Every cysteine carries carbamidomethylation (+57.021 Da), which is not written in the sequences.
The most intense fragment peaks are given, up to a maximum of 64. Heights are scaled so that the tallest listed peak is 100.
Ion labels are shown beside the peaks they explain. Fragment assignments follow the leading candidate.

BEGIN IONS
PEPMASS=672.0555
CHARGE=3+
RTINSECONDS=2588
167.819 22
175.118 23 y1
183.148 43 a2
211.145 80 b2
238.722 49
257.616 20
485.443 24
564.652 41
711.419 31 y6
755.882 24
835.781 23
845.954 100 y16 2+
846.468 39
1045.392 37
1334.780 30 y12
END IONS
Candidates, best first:
#1 IPLPTSAPVAEQVSALHKR - 90%
PTMs: none; Calculated mass: 2013.1371 Da; Precursor error: +3.8 ppm; Bonds covered: 5 of 18; Protein: Beta-ureidopropionase (Upb1, Q03248); Position in protein: 81-99; Protein's organism: Rattus norvegicus; Measured neutral mass: 2013.145 Da

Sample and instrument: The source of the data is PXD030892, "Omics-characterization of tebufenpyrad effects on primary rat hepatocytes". Sample species: Rattus norvegicus. Experimental condition: treatment: vehicle (DMSO); dose: 0 µM (1% DMSO); time: 24 h. Protease: trypsin. Instrument used: Q Exactive.